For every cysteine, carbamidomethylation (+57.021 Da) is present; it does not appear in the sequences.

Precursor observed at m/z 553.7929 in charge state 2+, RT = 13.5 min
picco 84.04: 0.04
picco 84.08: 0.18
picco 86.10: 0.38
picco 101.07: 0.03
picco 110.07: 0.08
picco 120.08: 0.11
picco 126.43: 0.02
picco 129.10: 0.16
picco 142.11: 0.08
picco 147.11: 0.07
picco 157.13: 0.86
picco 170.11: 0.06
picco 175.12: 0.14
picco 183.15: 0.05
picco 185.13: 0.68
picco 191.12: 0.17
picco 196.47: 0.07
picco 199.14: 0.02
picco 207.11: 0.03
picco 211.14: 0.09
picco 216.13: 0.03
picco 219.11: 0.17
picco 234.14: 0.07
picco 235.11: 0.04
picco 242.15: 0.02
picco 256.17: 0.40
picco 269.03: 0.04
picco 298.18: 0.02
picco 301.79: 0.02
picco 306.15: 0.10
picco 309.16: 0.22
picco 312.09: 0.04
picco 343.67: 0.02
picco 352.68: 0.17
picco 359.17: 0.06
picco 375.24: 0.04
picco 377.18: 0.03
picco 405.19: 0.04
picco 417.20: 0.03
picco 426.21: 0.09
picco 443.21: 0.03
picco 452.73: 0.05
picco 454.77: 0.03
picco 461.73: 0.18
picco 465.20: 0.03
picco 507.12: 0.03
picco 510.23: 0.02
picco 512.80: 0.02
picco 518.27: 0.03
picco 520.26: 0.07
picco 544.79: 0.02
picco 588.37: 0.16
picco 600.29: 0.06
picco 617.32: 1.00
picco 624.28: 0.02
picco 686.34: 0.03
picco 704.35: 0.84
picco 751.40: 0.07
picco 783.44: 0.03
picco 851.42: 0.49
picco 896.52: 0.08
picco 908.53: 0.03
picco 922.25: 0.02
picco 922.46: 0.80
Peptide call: AIAFSPGCKR [0.99]
Molecular formula: C48H79N15O13S | Calculated monoisotopic mass: 1105.5702 Da | Mass error: +0.9 ppm | Intensity explained: 81% | Bonds covered: 7 of 9
What each peak is: {"84.08": "immonium K-NH3", "86.10": "immonium L/I", "120.08": "immonium F", "157.13": "a(2)", "175.12": "y(1)", "185.13": "b(2)", "191.12": "internal AF-CO", "207.11": "internal FS-CO", "219.11": "internal AF", "235.11": "internal FS", "256.17": "b(3)", "306.15": "internal AFS", "309.16": "y(5)++", "343.67": "y(6)-H2O++", "352.68": "y(6)++", "417.20": "y(7)-H2O++", "426.21": "y(7)++", "443.21": "internal PGCK", "452.73": "y(8)-H2O++", "461.73": "y(8)++", "518.27": "y(9)++", "520.26": "y(4)", "544.79": "precursor-H2O++", "600.29": "y(5)-NH3", "617.32": "y(5)", "686.34": "y(6)-H2O", "704.35": "y(6)", "851.42": "y(7)", "922.46": "y(8)"}

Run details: The sample was sourced from Sordaria macrospora. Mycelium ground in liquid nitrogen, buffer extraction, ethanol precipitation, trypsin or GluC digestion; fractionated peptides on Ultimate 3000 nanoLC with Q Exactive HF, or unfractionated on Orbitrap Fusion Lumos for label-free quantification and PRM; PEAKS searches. The proteins had been digested by trypsin.